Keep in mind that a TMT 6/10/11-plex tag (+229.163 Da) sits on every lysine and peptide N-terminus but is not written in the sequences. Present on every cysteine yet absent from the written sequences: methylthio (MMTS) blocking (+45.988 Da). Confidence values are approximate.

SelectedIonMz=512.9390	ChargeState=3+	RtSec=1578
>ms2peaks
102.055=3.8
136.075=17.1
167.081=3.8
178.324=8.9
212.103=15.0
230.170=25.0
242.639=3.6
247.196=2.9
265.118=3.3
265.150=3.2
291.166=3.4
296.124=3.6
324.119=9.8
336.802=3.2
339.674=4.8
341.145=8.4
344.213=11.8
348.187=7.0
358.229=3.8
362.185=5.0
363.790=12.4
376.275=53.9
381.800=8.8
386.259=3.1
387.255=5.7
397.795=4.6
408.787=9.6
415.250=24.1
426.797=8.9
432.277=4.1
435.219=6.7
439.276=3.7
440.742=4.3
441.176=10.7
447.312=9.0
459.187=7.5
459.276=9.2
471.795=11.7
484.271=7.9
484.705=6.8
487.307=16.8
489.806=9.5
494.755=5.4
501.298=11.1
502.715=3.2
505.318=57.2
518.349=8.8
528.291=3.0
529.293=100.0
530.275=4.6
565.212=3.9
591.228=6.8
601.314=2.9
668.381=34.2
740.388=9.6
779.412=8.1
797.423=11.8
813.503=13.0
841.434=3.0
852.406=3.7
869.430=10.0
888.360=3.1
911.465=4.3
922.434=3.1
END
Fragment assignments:
- y1 +K, 376.275
- y2 +E, 505.318
- y3 +Y, 668.381
- y4 +E, 797.423
- y5 +N, 911.465
- b1 +N, 344.213
- b2 +A, 415.250
- b3 +N, 529.293
- b5 +PN, 740.388
- b6 +E, 869.430
- y2-H2O, 487.307
- y4-H2O, 779.412
- b6-NH3, 852.406
- a2, 387.255
- a3, 501.298
- a6, 841.434
- NP internal, 212.103
- PNE internal, 341.145
- E immonium, 102.055
- Y immonium, 136.075
- intact tag, 230.170
Interpretation: NANPNEYEK
How sure: high
Modifications: only the fixed ones; Calculated mass: 1535.7986 Da; Intensity explained: 62%; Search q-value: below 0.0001; Protein: Myosin-binding protein C, slow-type (Mybpc1, A0A571BEN1); Taxon: Mus musculus; Precursor neutral mass: 1535.795 Da; Residues whose order the peaks leave open: none

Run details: Taxonomy: Mus musculus. Sample conditions: strain: C57BL/6J; material: quadriceps muscle; extract: TiO2 phosphopeptide enrichment (acetyl-lysine flow-through); sex: female; mixed groups: young, aged, aged + Corylin, pooled reference. Digestion: trypsin. MS used: Orbitrap Fusion Lumos.